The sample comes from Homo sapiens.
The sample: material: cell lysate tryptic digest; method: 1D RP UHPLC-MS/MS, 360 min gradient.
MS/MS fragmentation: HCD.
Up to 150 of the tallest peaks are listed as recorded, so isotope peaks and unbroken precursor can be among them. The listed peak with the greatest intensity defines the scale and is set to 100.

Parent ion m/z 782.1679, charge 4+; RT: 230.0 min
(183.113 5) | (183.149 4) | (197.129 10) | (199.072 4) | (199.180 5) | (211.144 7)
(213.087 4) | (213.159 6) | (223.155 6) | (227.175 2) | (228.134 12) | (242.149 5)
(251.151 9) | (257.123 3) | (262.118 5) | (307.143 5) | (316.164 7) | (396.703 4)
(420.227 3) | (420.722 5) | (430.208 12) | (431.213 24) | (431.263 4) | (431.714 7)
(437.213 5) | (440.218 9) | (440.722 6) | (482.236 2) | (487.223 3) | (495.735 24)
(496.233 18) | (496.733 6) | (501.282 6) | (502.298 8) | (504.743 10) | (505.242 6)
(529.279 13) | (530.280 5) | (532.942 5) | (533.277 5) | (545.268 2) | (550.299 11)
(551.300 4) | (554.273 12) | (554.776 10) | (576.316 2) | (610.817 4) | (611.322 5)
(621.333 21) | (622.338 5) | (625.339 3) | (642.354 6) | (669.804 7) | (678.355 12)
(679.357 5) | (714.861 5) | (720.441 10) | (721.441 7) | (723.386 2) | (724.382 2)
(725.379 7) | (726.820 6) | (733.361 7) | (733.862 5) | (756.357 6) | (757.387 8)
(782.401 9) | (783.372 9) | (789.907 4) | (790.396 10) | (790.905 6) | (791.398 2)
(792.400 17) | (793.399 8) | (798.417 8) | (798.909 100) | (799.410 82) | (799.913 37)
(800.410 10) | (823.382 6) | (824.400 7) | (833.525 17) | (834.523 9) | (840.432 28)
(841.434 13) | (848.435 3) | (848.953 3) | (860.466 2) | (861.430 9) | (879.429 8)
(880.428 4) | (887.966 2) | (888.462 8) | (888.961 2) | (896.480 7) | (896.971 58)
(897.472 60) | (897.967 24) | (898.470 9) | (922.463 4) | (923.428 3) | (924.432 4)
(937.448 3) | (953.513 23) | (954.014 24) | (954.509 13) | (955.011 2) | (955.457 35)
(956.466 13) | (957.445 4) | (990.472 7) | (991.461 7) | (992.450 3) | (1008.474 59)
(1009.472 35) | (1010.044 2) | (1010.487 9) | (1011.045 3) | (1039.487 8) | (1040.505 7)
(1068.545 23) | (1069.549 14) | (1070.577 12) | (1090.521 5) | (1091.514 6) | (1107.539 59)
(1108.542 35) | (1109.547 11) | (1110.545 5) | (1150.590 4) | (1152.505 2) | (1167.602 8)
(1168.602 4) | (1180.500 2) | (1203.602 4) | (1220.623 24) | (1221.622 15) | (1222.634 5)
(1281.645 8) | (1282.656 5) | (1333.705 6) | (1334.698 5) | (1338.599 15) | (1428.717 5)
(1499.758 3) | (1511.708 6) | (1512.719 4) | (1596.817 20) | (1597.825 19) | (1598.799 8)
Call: HIADLAGNSEVILPVPAFNVIN[Deamidated]GGSHAGNKL [99%]
Precursor error: +3.8 ppm | Backbone bonds with an ion: 22 of 30 | Protein's organism: Homo sapiens | Observed mass: 3124.642 Da
Peak annotations: 798.91 is y16^2+ | 799.41 is y16^2+ M+1 | 897.47 is y18^2+ M+1 | 1008.47 is b10 | 1107.54 is b11 | 896.97 is y18^2+ | 799.91 is y16^2+ M+2 | 1108.54 is b11 M+1 | 1009.47 is b10 M+1 | 955.46 is y10 | 840.43 is y9 | 431.21 is b9-18^2+ | 897.97 is y18^2+ M+2 | 954.01 is y19^2+ M+1 | 495.74 is b10-18^2+ | 1220.62 is b12 | 1068.55 is y11 | 953.51 is y19^2+ | 621.33 is b6 | 1596.82 is y16 | 1597.83 is y16 M+1 | 496.23 is b10-18^2+ M+1 | 792.40 is b8 | 1221.62 is b12 M+1 | 1069.55 is y11 M+1 | 954.51 is y19^2+ M+2 | 841.43 is y9 M+1 | 529.28 is int. PAFNV | 956.47 is y10 M+1 | 554.27 is b11^2+ | 430.21 is int. PAFN | 678.36 is b7 | 1109.55 is b11 M+2 | 550.30 is b5 | 197.13 is int. PV | 554.78 is b11^2+ M+1 | 504.74 is b10^2+ | 790.40 is y16-17^2+ | 800.41 is y16^2+ M+3 | 251.15 is b2 | 898.47 is y18^2+ M+3 | 440.22 is b9^2+ | 861.43 is b9-18 | 793.40 is b8 M+1 | 879.43 is b9 | 1167.60 is y12 | 1281.65 is y13 | 502.30 is y5 | 888.46 is y18-17^2+ | 431.71 is b9-18^2+ M+1 | 316.16 is int. PAF | 990.47 is b10-18 | 211.14 is int. LP | 790.91 is y16-17^2+ M+1 | 496.73 is b10-18^2+ M+2 | 505.24 is b10^2+ M+1 | 1333.71 is b13 | 213.16 is int. VI | 440.72 is b9^2+ M+1 | 223.16 is a2 | 199.18 is int. IL-28 | 1090.52 is b11-17 | 1282.66 is y13 M+1 | 530.28 is int. PAFNV M+1 | 622.34 is b6 M+1 | 1428.72 is y14 | 1222.63 is b12 M+2 | 1334.70 is b13 M+1 | 532.94 is y16^3+ | 242.15 is int. LAG | 1110.55 is b11 M+3 | 611.32 is b12^2+ M+1 | 714.86 is y14^2+ | 679.36 is b7 M+1 | 533.28 is y16^3+ M+1 | 437.21 is b4 | 420.72 is y9^2+ | 262.12 is int. FN | 396.70 is b8^2+ | 183.15 is int. LP-28 | 880.43 is b9 M+1 | 1203.60 is b12-17 | 610.82 is b12^2+ | 789.91 is y16-18^2+ | 431.26 is y4 | 1168.60 is y12 M+1 | 1150.59 is y12-17 | 551.30 is b5 M+1 | 937.45 is y10-18 | 848.44 is y17^2+ | 1499.76 is y15 | 955.01 is y19^2+ M+3 | 1010.04 is y20^2+ | 887.97 is y18-18^2+ | 888.96 is y18-17^2+ M+1 | 227.18 is int. IL | 545.27 is b11-18^2+